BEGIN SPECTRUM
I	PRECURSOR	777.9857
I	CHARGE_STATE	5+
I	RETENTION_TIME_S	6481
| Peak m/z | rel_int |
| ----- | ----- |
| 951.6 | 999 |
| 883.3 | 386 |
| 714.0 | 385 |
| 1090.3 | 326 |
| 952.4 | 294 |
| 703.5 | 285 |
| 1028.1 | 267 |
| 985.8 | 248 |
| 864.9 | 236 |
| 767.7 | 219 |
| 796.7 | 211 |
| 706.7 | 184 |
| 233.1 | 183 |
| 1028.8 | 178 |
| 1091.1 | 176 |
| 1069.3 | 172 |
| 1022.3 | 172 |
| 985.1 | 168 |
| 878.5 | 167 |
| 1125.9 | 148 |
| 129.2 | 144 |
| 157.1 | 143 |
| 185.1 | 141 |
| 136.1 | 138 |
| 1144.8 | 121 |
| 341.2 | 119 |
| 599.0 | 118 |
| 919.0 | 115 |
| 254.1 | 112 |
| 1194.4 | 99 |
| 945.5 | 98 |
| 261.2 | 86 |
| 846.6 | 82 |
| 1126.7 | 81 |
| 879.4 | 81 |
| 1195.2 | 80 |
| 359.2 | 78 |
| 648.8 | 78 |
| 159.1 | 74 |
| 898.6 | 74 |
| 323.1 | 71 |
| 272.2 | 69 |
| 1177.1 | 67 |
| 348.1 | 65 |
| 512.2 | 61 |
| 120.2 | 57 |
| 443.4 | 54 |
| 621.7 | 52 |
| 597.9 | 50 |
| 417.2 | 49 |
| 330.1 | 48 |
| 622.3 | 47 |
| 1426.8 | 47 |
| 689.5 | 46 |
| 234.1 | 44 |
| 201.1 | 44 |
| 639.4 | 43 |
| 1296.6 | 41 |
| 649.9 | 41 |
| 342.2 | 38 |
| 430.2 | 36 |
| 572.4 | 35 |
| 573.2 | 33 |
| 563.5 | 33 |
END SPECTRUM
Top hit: SPSSPYSVETPYGFHLDLDFLKYVEEIERGPASR
ID confidence: confident
Modifications: none
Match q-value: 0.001
From protein: KN motif and ankyrin repeat domain-containing protein 3 (Kank3, Q9Z1P7)
Protein's organism: Mus musculus
Neutral mass: 3884.892 Da
Explained peaks: {"430.2": "y4", "443.4": "y8(2+)", "572.4": "y10(2+)", "703.5": "y12(2+)", "767.7": "y13(2+)", "1069.3": "y18(2+)", "1125.9": "y19(2+)", "1194.4": "y20(2+)", "796.7": "y20(3+)", "1296.6": "y22(2+)", "864.9": "y22(3+)", "919.0": "y23(3+)", "951.6": "y24(3+)", "985.1": "y25(3+)", "1028.1": "y26(3+)", "1090.3": "y28(3+)", "185.1": "b2", "272.2": "b3", "359.2": "b4", "1177.1": "b21(2+)", "254.1": "b3-H2O", "341.2": "b4-H2O", "157.1": "a2 or y1-H2O", "120.2": "imm(F)", "136.1": "imm(Y)"}

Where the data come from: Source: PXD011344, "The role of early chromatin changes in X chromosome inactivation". This one is from Mus musculus. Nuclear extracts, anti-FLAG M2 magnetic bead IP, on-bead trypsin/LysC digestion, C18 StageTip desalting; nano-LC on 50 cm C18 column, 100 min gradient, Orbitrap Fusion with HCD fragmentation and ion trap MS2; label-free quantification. Sample conditions: strain: TX1072 female embryonic stem cell line or derived clone; material: embryonic stem cell nuclear extract; extract: anti-FLAG immunoprecipitation, on-bead digest. Digestion of the proteins employed trypsin. Peptides were fragmented with HCD and the spectra were recorded on Orbitrap Fusion. Fragment m/z values are accurate only to about 0.5.